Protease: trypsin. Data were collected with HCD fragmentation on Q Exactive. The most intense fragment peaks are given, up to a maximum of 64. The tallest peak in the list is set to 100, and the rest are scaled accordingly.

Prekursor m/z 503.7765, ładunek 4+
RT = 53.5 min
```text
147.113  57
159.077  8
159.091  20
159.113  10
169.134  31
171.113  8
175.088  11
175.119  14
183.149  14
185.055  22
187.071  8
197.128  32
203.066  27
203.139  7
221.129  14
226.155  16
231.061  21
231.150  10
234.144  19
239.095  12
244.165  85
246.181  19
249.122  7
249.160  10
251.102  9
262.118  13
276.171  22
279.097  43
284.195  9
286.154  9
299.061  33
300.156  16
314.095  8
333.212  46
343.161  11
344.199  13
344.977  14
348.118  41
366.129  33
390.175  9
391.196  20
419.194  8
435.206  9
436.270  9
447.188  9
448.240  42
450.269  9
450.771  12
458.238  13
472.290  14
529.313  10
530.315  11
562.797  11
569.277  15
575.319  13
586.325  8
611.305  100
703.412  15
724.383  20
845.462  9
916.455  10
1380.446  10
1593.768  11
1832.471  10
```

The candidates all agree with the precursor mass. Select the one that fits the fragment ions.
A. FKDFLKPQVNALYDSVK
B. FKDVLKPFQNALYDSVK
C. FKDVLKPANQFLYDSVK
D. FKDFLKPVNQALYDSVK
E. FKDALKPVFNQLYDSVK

Chosen: E (FKDALKPVFNQLYDSVK).

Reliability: 0.99
Labelled peaks: 147.113: y1; 246.181: y2; 333.212: y3; 448.240: y4; 611.305: y5; 724.383: y6; 276.171: b2; 391.196: b3; 575.319: b5; 703.412: b6; 450.269: b8^2; 300.156: internal DAL; 344.199: internal PVF; 348.118: internal YDS-18; 366.129: internal YDS; 390.175: internal FNQ; 458.238: internal PVFN; 472.290: internal KPVF